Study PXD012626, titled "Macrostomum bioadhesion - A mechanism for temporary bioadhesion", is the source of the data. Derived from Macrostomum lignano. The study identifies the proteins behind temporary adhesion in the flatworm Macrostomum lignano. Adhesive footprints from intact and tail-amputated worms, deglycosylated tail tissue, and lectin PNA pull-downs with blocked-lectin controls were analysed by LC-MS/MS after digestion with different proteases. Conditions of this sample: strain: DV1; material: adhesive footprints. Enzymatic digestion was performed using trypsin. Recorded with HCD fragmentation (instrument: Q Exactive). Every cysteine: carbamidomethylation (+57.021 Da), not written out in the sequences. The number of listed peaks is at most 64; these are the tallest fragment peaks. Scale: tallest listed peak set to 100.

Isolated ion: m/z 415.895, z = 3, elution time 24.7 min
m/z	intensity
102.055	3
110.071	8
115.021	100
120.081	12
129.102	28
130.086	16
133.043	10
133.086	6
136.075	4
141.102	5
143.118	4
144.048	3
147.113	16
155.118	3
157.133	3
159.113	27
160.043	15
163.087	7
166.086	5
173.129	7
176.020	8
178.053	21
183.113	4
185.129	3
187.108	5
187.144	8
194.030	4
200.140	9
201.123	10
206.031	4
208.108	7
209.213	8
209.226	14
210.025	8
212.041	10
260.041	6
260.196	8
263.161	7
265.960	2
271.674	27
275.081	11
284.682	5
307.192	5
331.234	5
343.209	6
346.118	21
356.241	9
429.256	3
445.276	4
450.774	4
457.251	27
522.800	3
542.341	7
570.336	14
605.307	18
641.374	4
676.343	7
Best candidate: SVRNIACNALK
P(correct): 99%
PTMs: only the fixed ones
Chemical formula: C51H92N18O16S
Theoretical neutral mass: 1244.6659 Da
Matched intensity: 37%
Backbone bonds with an ion: 9 of 10
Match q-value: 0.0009
Precursor neutral mass: 1244.663 Da
Order not fixed by the main ion series: S1-V2
Assigned peaks:
102.055	3	?
110.071	8	?
115.021	100	?
120.081	12	?
129.102	28	y1-H2O
130.086	16	y1-NH3
133.043	10	immonium C(cam)
133.086	6	?
136.075	4	?
141.102	5	?
143.118	4	?
144.048	3	?
147.113	16	y1
155.118	3	?
157.133	3	?
159.113	27	a2
160.043	15	?
163.087	7	?
166.086	5	?
173.129	7	?
176.020	8	?
178.053	21	?
183.113	4	?
185.129	3	?
187.108	5	b2
187.144	8	?
194.030	4	?
200.140	9	?
201.123	10	?
206.031	4	?
208.108	7	?
209.213	8	?
209.226	14	?
210.025	8	?
212.041	10	?
260.041	6	?
260.196	8	y2
263.161	7	?
265.960	2	?
271.674	27	?
275.081	11	?
284.682	5	?
307.192	5	?
331.234	5	y3
343.209	6	b3
346.118	21	internal ACN
356.241	9	?
429.256	3	a4
445.276	4	y4
450.774	4	?
457.251	27	b4
522.800	3	?
542.341	7	a5
570.336	14	b5
605.307	18	y5
641.374	4	b6
676.343	7	y6